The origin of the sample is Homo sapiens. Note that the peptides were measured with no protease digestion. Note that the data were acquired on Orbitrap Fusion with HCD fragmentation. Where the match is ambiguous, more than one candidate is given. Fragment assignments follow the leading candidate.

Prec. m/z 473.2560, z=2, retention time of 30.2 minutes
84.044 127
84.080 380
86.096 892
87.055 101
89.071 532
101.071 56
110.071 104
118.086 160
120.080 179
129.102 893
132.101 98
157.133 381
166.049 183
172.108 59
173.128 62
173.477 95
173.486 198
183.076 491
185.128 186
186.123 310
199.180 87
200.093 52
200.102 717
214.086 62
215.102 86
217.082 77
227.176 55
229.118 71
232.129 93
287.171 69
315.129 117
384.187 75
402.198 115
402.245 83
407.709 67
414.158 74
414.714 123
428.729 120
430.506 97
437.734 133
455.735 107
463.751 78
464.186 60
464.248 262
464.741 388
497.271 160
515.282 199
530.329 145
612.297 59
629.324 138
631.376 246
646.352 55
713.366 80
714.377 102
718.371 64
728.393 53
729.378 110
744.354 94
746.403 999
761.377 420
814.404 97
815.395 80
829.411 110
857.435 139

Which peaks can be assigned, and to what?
[(118.086, "y1 +V"), (232.129, "y2 +N"), (530.329, "y5 +GKL"), (631.376, "y6 +T"), (746.403, "y7 +D"), (437.734, "y8++ +Q"), (200.102, "b2 +AQ"), (315.129, "b3 +D"), (714.377, "b7"), (414.714, "b8++ +N"), (215.102, "y2-NH3"), (728.393, "y7-H2O"), (729.378, "y7-NH3"), (857.435, "y8-NH3"), (428.729, "y8-H2O++"), (183.076, "b2-NH3"), (172.108, "a2"), (464.248, "precursor-H2O++"), (464.741, "precursor-NH3++"), (186.123, "GK internal"), (217.082, "DT internal"), (287.171, "TGK internal"), (402.198, "DTGK internal"), (84.044, "imm Q-NH3"), (84.080, "imm K-NH3"), (86.096, "imm L/I"), (87.055, "imm N"), (101.071, "imm Q")]

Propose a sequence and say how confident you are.
AQDTGKLNV (99%)
Apparently also in the isolation window: ALDSKANNL (2+, m/z 473.25): y1 132.101, b2 185.128, b5 515.282, y6 646.352, y7 761.377, b8 814.404